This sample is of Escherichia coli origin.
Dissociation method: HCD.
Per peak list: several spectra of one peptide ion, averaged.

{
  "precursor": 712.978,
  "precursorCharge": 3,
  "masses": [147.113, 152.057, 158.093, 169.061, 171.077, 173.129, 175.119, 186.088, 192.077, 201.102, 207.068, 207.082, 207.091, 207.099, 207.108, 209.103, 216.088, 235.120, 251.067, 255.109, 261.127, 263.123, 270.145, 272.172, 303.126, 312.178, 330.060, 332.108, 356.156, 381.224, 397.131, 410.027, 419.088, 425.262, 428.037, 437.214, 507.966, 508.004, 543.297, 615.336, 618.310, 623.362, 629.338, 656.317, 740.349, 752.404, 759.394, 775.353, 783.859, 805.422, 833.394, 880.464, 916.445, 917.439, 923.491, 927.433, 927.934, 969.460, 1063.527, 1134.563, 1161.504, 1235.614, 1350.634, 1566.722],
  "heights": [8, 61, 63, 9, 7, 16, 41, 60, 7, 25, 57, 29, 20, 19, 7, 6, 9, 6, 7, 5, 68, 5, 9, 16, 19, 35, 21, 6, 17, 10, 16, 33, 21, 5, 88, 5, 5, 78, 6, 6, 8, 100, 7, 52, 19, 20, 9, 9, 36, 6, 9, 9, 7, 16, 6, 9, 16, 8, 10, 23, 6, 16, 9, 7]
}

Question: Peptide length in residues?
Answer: The peptide has 19 residues.

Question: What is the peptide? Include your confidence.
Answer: NASTVSEDTAS(+79.97)NQEPTLHR, 98%

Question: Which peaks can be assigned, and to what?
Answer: 623.362 = y5, 158.093 = a2, 186.088 = b2, 175.119 = y1, 783.859 = y14-H3PO4^2, 312.178 = y2, 1134.563 = y10-H3PO4, 752.404 = y6, 740.349 = y13-H3PO4^2, 356.156 = b4-H2O, 1235.614 = y11-H3PO4, 927.934 = y17-H3PO4^2 isotope, 1063.527 = y9-H3PO4, 1350.634 = y12-H3PO4, 833.394 = y15-H3PO4^2, 927.433 = y17-H3PO4^2, 880.464 = y7, 169.061 = b2-NH3, 618.310 = y11-H3PO4^2, 1566.722 = y14-H3PO4, 1161.504 = y9, 332.108 = internal SED, 425.262 = y3, 255.109 = b3-H2O

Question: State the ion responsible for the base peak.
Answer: The signal at m/z 623.362 is annotated y5: the last 5 residues (PTLHR), charge 1+.

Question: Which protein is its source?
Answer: Phenylalanine-specific permease (pheP, P24207), residues 3 to 21.

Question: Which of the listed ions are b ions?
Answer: b2.